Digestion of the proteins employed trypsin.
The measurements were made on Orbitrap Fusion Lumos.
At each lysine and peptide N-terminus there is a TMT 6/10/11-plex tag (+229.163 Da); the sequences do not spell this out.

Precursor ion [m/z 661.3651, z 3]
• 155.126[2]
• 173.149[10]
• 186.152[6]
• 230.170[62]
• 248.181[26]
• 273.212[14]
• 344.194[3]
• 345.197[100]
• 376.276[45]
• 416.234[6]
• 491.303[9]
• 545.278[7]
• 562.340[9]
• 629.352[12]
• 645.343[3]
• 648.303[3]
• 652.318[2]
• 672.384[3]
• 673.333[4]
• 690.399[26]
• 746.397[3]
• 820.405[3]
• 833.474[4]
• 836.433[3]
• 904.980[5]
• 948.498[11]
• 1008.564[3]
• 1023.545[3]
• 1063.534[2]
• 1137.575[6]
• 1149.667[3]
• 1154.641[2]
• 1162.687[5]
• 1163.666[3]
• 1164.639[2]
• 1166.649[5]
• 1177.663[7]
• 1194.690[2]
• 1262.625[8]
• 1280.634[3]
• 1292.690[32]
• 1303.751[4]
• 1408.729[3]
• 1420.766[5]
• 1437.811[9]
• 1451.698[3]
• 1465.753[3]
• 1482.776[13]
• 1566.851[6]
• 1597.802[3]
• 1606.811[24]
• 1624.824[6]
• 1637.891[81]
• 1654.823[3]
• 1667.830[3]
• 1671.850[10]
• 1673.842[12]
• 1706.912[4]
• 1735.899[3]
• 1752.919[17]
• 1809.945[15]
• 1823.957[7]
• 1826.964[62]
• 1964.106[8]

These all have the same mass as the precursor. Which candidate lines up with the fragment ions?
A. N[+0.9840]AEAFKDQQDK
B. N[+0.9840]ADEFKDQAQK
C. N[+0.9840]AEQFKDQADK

C. Matched b and y ions per candidate: 10 for A, 7 for B and 17 for C.

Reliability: 0.99
Identified fragments:
| m/z | ion |
|---|---|
| 376.276 | y1 |
| 491.303 | y2 |
| 562.340 | y3 |
| 690.399 | y4 |
| 1162.687 | y6 |
| 1437.811 | y8 |
| 1566.851 | y9 |
| 1637.891 | y10 |
| 345.197 | b1 |
| 416.234 | b2 |
| 545.278 | b3 |
| 673.333 | b4 |
| 820.405 | b5 |
| 1177.663 | b6 |
| 1292.690 | b7 |
| 746.397 | b9^2 |
| 1606.811 | b10 |
| 672.384 | y4-18 |
| 645.343 | a4 |
| 1149.667 | a6 |
| 230.170 | whole tag |